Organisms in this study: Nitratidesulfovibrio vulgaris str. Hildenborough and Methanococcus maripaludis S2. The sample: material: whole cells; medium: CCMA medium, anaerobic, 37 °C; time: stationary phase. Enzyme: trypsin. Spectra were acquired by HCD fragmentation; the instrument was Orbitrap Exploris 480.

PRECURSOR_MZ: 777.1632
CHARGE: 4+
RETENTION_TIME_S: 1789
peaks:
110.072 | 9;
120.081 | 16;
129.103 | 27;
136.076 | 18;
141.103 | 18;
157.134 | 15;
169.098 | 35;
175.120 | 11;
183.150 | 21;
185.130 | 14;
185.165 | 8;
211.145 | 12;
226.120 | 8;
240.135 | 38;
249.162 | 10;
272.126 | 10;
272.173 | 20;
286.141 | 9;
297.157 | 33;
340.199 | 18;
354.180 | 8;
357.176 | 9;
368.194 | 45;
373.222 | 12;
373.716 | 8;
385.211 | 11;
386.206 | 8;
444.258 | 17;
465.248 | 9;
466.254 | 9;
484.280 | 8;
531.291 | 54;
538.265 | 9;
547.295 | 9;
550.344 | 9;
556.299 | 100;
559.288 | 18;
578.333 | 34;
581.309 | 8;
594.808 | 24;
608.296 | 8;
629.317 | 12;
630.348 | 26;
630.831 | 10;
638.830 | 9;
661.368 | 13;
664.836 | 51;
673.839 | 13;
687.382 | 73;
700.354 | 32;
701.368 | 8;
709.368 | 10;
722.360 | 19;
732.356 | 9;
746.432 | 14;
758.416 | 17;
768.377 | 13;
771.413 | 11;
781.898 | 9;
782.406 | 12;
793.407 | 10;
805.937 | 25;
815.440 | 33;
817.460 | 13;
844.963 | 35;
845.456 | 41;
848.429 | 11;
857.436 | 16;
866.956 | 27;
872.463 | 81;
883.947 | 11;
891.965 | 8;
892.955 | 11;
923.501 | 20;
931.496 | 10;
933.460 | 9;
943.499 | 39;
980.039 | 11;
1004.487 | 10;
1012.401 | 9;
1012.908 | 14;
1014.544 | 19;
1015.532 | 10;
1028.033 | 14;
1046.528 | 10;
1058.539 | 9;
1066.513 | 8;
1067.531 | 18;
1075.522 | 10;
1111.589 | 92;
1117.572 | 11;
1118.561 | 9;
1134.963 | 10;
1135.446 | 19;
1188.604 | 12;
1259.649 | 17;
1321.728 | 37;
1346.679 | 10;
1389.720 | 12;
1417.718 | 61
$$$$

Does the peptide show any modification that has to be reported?
Nope.

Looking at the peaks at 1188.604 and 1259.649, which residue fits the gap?
The residue matching the gap of 71.045 is alanine (A), residue mass 71.037.

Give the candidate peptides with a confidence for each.
LAGDLGSRFEAAASAPAAGAPLPAAGGAGVSATPR
Confidence: almost certain

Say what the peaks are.
175.120 = y1, 272.173 = y2, 373.222 = y3, 444.258 = y4, 531.291 = y5, 687.382 = y7, 758.416 = y8, 815.440 = y9, 872.463 = y10, 943.499 = y11, 1014.544 = y12, 1111.589 = y13, 556.299 = y13^2+, 1321.728 = y15, 661.368 = y15^2+, 844.963 = y20^2+, 185.130 = b2, 357.176 = b4, 1046.528 = b10, 1117.572 = b11, 559.288 = b11^2+, 1188.604 = b12, 594.808 = b12^2+, 1259.649 = b13, 1346.679 = b14, 673.839 = b14^2+, 1417.718 = b15, 709.368 = b15^2+, 793.407 = b17^2+, 857.436 = b19^2+, 892.955 = b20^2+, 547.295 = y13-H2O^2+, 664.836 = b14-H2O^2+, 700.354 = b15-H2O^2+, 848.429 = b19-H2O^2+, 883.947 = b20-H2O^2+, 157.134 = a2, 1389.720 = a15, 141.103 = int(AP-CO), 169.098 = int(AP), 183.150 = int(PL-CO), 211.145 = int(PL), 226.120 = int(GAP), 240.135 = int(APA), 272.126 = int(EAA), 286.141 = int(GDL), 297.157 = int(PAAG), 354.180 = int(PAAGG), 368.194 = int(PAAGA), 465.248 = int(PAAGAP), 120.081 = imm(F)

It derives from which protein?
Uncharacterized protein (DVU_1005, Q72DC4, Nitratidesulfovibrio vulgaris), residues 371 to 405.

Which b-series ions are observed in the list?
b2, b4, b10, b11, b12, b13, b14, b15, b17, b19 and b20.

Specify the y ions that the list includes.
y1, y2, y3, y4, y5, y7, y8, y9, y10, y11, y12, y13, y15 and y20.

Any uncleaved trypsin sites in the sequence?
Cleavage did not occur after R8; the total is 1.